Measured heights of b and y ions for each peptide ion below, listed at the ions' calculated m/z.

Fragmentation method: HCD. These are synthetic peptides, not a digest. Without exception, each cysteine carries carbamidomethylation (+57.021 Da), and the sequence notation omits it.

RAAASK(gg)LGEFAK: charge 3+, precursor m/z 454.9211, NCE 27
#1 mz[147.113]=120 <y1>
#2 mz[218.150]=70 <y2>
#3 mz[228.146]=20 <b2>
#4 mz[299.183]=40 <b3>
#5 mz[332.687]=40 <y6^2>
#6 mz[350.198]=60 <b6^2>
#7 mz[365.218]=120 <y3>
#8 mz[370.220]=220 <b4>
#9 mz[406.741]=80 <b7^2>
#10 mz[435.251]=20 <b8^2>
#11 mz[453.756]=60 <y7^2>
#12 mz[457.252]=180 <b5>
#13 mz[494.261]=70 <y4>
#14 mz[497.272]=40 <y8^2>
#15 mz[551.282]=999 <y5>
#16 mz[664.366]=759 <y6>
#17 mz[699.390]=130 <b6>

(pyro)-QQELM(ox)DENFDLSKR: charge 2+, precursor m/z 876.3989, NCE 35
#1 mz[175.119]=310 <y1>
#2 mz[240.098]=699 <b2>
#3 mz[303.214]=100 <y2>
#4 mz[369.140]=999 <b3>
#5 mz[390.246]=270 <y3>
#6 mz[440.238]=20 <y7^2>
#7 mz[482.225]=260 <b4>
#8 mz[503.330]=460 <y4>
#9 mz[504.759]=30 <y8^2>
#10 mz[562.273]=30 <y9^2>
#11 mz[618.357]=230 <y5>
#12 mz[629.260]=50 <b5>
#13 mz[635.790]=60 <y10^2>
#14 mz[692.332]=40 <y11^2>
#15 mz[744.287]=20 <b6>
#16 mz[756.854]=10 <y12^2>
#17 mz[765.425]=190 <y6>
#18 mz[879.468]=350 <y7>
#19 mz[1008.511]=290 <y8>
#20 mz[1123.538]=490 <y9>
#21 mz[1270.573]=100 <y10>
#22 mz[1383.657]=20 <y11>

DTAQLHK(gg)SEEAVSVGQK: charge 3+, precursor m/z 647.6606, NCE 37
#1 mz[147.113]=649 <y1>
#2 mz[217.082]=699 <b2>
#3 mz[275.171]=300 <y2>
#4 mz[332.193]=999 <y3>
#5 mz[431.261]=440 <y4>
#6 mz[518.293]=909 <y5>
#7 mz[617.362]=539 <y6>
#8 mz[688.399]=380 <y7>
#9 mz[706.860]=250 <y12^2>
#10 mz[763.402]=180 <y13^2>
#11 mz[817.441]=180 <y8>
#12 mz[908.458]=160 <b7>
#13 mz[946.484]=130 <y9>
#14 mz[1033.516]=250 <y10>

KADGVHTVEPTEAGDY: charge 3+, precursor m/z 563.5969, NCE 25
#1 mz[182.081]=769 <y1>
#2 mz[297.108]=250 <y2>
#3 mz[315.166]=20 <b3>
#4 mz[354.130]=70 <y3>
#5 mz[425.167]=80 <y4>
#6 mz[469.241]=90 <b9^2>
#7 mz[471.256]=30 <b5>
#8 mz[517.767]=40 <b10^2>
#9 mz[568.291]=140 <b11^2>
#10 mz[608.315]=40 <b6>
#11 mz[632.812]=629 <b12^2>
#12 mz[668.331]=360 <b13^2>
#13 mz[696.841]=280 <b14^2>
#14 mz[709.363]=20 <b7>
#15 mz[754.355]=999 <b15^2>
#16 mz[808.431]=80 <b8>
#17 mz[937.474]=160 <b9>
#18 mz[1135.574]=10 <b11>

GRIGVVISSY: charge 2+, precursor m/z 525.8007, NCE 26
#1 mz[182.081]=739 <y1>
#2 mz[214.130]=20 <b2>
#3 mz[269.113]=649 <y2>
#4 mz[291.690]=40 <b6^2>
#5 mz[348.232]=130 <b7^2>
#6 mz[356.145]=280 <y3>
#7 mz[391.748]=70 <b8^2>
#8 mz[435.264]=40 <b9^2>
#9 mz[469.229]=60 <y4>
#10 mz[483.304]=110 <b5>
#11 mz[568.298]=30 <y5>
#12 mz[582.372]=460 <b6>
#13 mz[695.456]=999 <b7>
#14 mz[782.488]=689 <b8>
#15 mz[869.520]=430 <b9>

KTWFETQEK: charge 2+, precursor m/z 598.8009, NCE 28
#1 mz[147.113]=141 <y1>
#2 mz[230.150]=196 <b2>
#3 mz[276.155]=109 <y2>
#4 mz[404.214]=65 <y3>
#5 mz[416.229]=65 <b3>
#6 mz[484.230]=22 <y7^2>
#7 mz[505.262]=261 <y4>
#8 mz[525.748]=11 <b8^2>
#9 mz[534.753]=11 <y8^2>
#10 mz[563.298]=33 <b4>
#11 mz[634.304]=250 <y5>
#12 mz[692.340]=76 <b5>
#13 mz[781.373]=543 <y6>
#14 mz[793.388]=54 <b6>
#15 mz[921.446]=76 <b7>
#16 mz[967.452]=999 <y7>
#17 mz[1050.489]=239 <b8>
#18 mz[1068.500]=967 <y8>

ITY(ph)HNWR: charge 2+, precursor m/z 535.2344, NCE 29
#1 mz[175.119]=100 <y1>
#2 mz[215.139]=120 <b2>
#3 mz[306.654]=80 <y4^2>
#4 mz[361.198]=90 <y2>
#5 mz[428.169]=380 <y5^2>
#6 mz[475.241]=150 <y3>
#7 mz[478.692]=999 <y6^2>
#8 mz[612.300]=270 <y4>
#9 mz[709.271]=60 <b5>
#10 mz[855.330]=450 <y5>
#11 mz[956.377]=430 <y6>

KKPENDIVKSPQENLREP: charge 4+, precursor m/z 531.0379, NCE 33
#1 mz[116.071]=210 <y1>
#2 mz[129.102]=999 <b2^2>
#3 mz[257.197]=110 <b2>
#4 mz[257.653]=20 <y4^2>
#5 mz[314.674]=30 <y5^2>
#6 mz[356.685]=340 <b6^2>
#7 mz[401.214]=390 <y3>
#8 mz[412.903]=160 <b11^3>
#9 mz[413.227]=200 <b7^2>
#10 mz[443.225]=30 <y7^2>
#11 mz[455.589]=40 <b12^3>
#12 mz[462.761]=30 <b8^2>
#13 mz[491.751]=290 <y8^2>
#14 mz[514.298]=500 <y4>
#15 mz[535.267]=140 <y9^2>
#16 mz[570.325]=70 <b10^2>
#17 mz[597.336]=60 <b5>
#18 mz[599.315]=380 <y10^2>
#19 mz[618.851]=140 <b11^2>
#20 mz[622.318]=100 <y16^3>
#21 mz[628.341]=709 <y5>
#22 mz[648.849]=779 <y11^2>
#23 mz[665.016]=100 <y17^3>
#24 mz[669.360]=90 <b17^3>
#25 mz[682.880]=100 <b12^2>
#26 mz[705.391]=190 <y12^2>
#27 mz[712.362]=260 <b6>
#28 mz[747.402]=50 <b13^2>
#29 mz[757.384]=589 <y6>
#30 mz[762.904]=120 <y13^2>
#31 mz[819.926]=40 <y14^2>
#32 mz[825.446]=70 <b7>
#33 mz[884.447]=30 <y15^2>
#34 mz[885.442]=90 <y7>
#35 mz[924.515]=50 <b8>
#36 mz[982.495]=310 <y8>
#37 mz[1069.527]=200 <y9>
#38 mz[1197.622]=20 <y10>

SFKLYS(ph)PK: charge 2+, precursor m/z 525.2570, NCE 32
#1 mz[147.113]=440 <y1>
#2 mz[235.108]=280 <b2>
#3 mz[244.166]=999 <y2>
#4 mz[363.203]=110 <b3>
#5 mz[408.207]=390 <y6^2>
#6 mz[411.164]=200 <y3>
#7 mz[481.741]=70 <y7^2>
#8 mz[574.227]=180 <y4>
#9 mz[639.350]=70 <b5>
#10 mz[687.311]=669 <y5>
#11 mz[815.406]=689 <y6>

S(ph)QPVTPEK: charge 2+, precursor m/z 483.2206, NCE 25
#1 mz[147.113]=20 <y1>
#2 mz[296.064]=60 <b2>
#3 mz[335.692]=330 <y6^2>
#4 mz[373.208]=80 <y3>
#5 mz[474.256]=60 <y4>
#6 mz[573.324]=40 <y5>
#7 mz[670.377]=999 <y6>

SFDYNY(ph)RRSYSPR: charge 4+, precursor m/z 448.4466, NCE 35
#1 mz[175.119]=200 <y1>
#2 mz[235.108]=120 <b2>
#3 mz[272.172]=130 <y2>
#4 mz[359.204]=110 <y3>
#5 mz[383.204]=80 <y6^2>
#6 mz[388.849]=20 <y8^3>
#7 mz[426.863]=30 <y9^3>
#8 mz[481.217]=969 <y10^3>
#9 mz[519.560]=999 <y11^3>
#10 mz[522.267]=70 <y4>
#11 mz[568.582]=380 <y12^3>
#12 mz[582.769]=60 <y8^2>
#13 mz[609.299]=180 <y5>
#14 mz[639.791]=110 <y9^2>
#15 mz[721.322]=50 <y10^2>
#16 mz[778.836]=60 <y11^2>

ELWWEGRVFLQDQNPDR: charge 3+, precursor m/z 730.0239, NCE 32
#1 mz[175.119]=220 <y1>
#2 mz[243.134]=110 <b2>
#3 mz[387.199]=160 <y3>
#4 mz[429.213]=60 <b3>
#5 mz[501.242]=100 <y4>
#6 mz[615.293]=20 <b4>
#7 mz[629.300]=370 <y5>
#8 mz[722.872]=470 <b11^2>
#9 mz[744.335]=220 <b5>
#10 mz[787.390]=549 <y13^2>
#11 mz[872.386]=260 <y7>
#12 mz[880.429]=999 <y14^2>
#13 mz[901.436]=30 <b14^2>
#14 mz[957.458]=20 <b7>
#15 mz[973.469]=559 <y15^2>
#16 mz[985.470]=90 <y8>
#17 mz[1030.011]=30 <y16^2>
#18 mz[1056.526]=20 <b8>
#19 mz[1132.538]=100 <y9>
#20 mz[1203.595]=40 <b9>
#21 mz[1231.607]=40 <y10>
#22 mz[1316.679]=20 <b10>

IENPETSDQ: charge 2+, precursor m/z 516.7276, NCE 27
#1 mz[147.076]=999 <y1>
#2 mz[243.134]=390 <b2>
#3 mz[262.103]=380 <y2>
#4 mz[349.135]=150 <y3>
#5 mz[357.177]=270 <b3>
#6 mz[450.183]=160 <y4>
#7 mz[454.230]=40 <b4>
#8 mz[583.272]=160 <b5>
#9 mz[676.278]=240 <y6>
#10 mz[684.320]=160 <b6>
#11 mz[771.352]=60 <b7>
#12 mz[886.379]=120 <b8>